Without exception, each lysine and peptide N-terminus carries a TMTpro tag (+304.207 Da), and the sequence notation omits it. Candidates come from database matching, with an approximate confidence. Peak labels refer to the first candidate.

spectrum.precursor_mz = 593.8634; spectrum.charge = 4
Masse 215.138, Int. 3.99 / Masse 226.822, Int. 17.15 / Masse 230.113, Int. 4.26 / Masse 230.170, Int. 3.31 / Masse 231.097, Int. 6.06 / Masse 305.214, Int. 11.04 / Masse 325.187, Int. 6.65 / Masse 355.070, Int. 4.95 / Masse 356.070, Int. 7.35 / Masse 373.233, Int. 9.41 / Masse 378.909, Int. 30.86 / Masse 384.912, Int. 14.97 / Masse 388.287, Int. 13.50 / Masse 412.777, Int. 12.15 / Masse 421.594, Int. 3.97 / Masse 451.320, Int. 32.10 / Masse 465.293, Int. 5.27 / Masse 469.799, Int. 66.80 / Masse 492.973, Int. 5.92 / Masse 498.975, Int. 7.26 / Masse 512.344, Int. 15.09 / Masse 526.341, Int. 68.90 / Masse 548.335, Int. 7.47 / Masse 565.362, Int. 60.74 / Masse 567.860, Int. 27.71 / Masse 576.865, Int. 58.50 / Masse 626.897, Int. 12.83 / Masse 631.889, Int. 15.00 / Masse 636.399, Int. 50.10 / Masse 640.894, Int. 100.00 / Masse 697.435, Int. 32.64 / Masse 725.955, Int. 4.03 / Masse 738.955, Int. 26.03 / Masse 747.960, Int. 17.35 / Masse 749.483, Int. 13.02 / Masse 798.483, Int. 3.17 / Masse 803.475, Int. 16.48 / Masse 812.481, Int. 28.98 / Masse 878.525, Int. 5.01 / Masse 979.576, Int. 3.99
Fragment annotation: 451.320 -> y1 +K, 565.362 -> y2 +N, 636.399 -> y3 +A, 749.483 -> y4 +L, 878.525 -> y5 +E, 979.576 -> y6 +T, 412.777 -> b2^2 +SK, 469.799 -> b3^2 +N, 526.341 -> b4^2 +I, 576.865 -> b5^2 +T, 640.894 -> b6^2 +Q, 697.435 -> b7^2 +L, 747.960 -> b8^2 +T, 812.481 -> b9^2 +E, 548.335 -> y2-17, 567.860 -> b5-18^2, 631.889 -> b6-18^2, 738.955 -> b8-18^2, 803.475 -> b9-18^2, 215.138 -> internal-IT, 230.113 -> internal-TQ, 231.097 -> internal-TE, 305.214 -> tag ion
Sequence: SKNITQLTELANK [very strong, 99%]
Formula: C86[13C]21H185N21[15N]6O31 | Precursor mass error: -0.5 ppm | Share of listed intensity explained: 80% | Bond coverage: 11 of 12 | Source protein: Transcription termination factor Rho (rho, Q6MRL2) | Neutral mass: 2371.424 Da | Stretches of unproven order: S1-K2

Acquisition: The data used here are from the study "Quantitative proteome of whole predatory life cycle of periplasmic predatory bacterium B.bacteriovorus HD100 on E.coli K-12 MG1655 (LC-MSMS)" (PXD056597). The biological source of the sample is Bdellovibrio bacteriovorus HD100. Sample conditions: strain: HD100 and K-12 MG1655; material: cell pellet; genotype: wild type; medium: Ca/HEPES buffer. The protease here was trypsin. Spectra were acquired on Orbitrap Fusion Lumos.